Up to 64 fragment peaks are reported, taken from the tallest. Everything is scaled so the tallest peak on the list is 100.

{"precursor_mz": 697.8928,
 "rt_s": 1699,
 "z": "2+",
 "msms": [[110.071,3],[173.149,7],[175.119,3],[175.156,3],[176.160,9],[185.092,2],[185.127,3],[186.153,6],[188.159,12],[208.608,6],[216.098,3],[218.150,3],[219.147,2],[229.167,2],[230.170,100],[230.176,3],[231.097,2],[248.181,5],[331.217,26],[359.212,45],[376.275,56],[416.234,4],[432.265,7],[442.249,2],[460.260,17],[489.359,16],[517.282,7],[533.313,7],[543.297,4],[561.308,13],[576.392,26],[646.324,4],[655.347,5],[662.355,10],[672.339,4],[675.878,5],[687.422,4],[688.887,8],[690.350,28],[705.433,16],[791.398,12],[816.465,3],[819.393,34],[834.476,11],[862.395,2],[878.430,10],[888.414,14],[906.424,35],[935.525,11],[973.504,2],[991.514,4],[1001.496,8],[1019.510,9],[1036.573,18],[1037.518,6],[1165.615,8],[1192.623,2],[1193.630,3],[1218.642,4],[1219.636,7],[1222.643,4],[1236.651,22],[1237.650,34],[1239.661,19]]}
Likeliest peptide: [+229.1629]-ETTEESIK[+229.1629]
Est. probability: 0.99
Close rivals: none close
Formula: C54[13C]8H105N11[15N]2O22
Calculated monoisotopic mass: 1393.7706 Da
Precursor error: +0.3 ppm
Share of listed intensity explained: 73%
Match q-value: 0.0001
Protein's organism: Homo sapiens
Measured neutral mass: 1393.771 Da
Order taken from the database: none
Assignments:
- cleaved tag, 230.170
- int. TE, 231.097
- a1, 331.217
- b1, 359.212
- y1, 376.275
- a2, 432.265
- b2-H2O, 442.249
- b2, 460.260
- y2, 489.359
- a3, 533.313
- b3-H2O, 543.297
- b3, 561.308
- y3, 576.392
- a4, 662.355
- b4-H2O, 672.339
- y4-H2O, 687.422
- parent-H2O²⁺, 688.887
- b4, 690.350
- y4, 705.433
- a5, 791.398
- y5-H2O, 816.465
- b5, 819.393
- y5, 834.476
- a6, 878.430
- b6-H2O, 888.414
- b6, 906.424
- y6, 935.525
- a7, 991.514
- b7-H2O, 1001.496
- b7, 1019.510
- y7, 1036.573

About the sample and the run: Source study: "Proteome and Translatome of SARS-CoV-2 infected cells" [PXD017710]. Species sampled: Homo sapiens. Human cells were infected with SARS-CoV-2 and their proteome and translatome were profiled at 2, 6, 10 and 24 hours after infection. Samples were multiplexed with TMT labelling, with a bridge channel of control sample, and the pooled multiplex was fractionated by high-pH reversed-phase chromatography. Sample conditions: run type: fraction series; material: cells; fraction: 1. Peptides were produced with trypsin as the protease. The instrument in this experiment was Q Exactive HF; ions were fragmented by HCD.